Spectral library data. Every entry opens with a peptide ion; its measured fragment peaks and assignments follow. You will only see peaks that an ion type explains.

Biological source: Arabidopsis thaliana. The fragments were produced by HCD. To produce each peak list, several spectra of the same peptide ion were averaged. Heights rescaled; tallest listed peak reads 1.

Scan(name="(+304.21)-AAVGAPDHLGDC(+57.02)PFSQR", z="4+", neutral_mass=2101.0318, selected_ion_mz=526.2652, peaks=[(376.246, 1.000, "b1"), (447.282, 0.792, "b2"), (110.071, 0.786, "H immonium"), (175.118, 0.397, "y1"), (794.361, 0.269, "y6"), (350.145, 0.241, "internal-PDH"), (634.330, 0.219, "y5"), (390.208, 0.203, "y3"), (966.409, 0.176, "y8"), (253.092, 0.162, "internal-DH"), (603.372, 0.153, "b4"), (419.287, 0.140, "a2"), (223.154, 0.132, "internal-HL-CO"), (537.276, 0.124, "y4"), (251.150, 0.117, "internal-HL"), (213.087, 0.111, "internal-PD"), (305.209, 0.106, "tag ion"), (101.070, 0.091, "Q immonium"), (133.042, 0.090, "C(cam) immonium"), (158.092, 0.080, "y1-NH3"), (348.250, 0.069, "a1"), (373.180, 0.062, "y3-NH3")])
P(correct): 0.99

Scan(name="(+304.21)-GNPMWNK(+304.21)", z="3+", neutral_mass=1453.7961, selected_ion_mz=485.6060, peaks=[(476.273, 1.000, "b2"), (159.091, 0.528, "W immonium"), (362.230, 0.193, "b1"), (451.314, 0.152, "y1"), (448.279, 0.126, "a2"), (565.355, 0.098, "y2"), (573.325, 0.076, "b3"), (704.364, 0.052, "b4"), (305.209, 0.049, "tag ion"), (751.430, 0.047, "y3"), (676.374, 0.039, "a4")])
P(correct): 0.99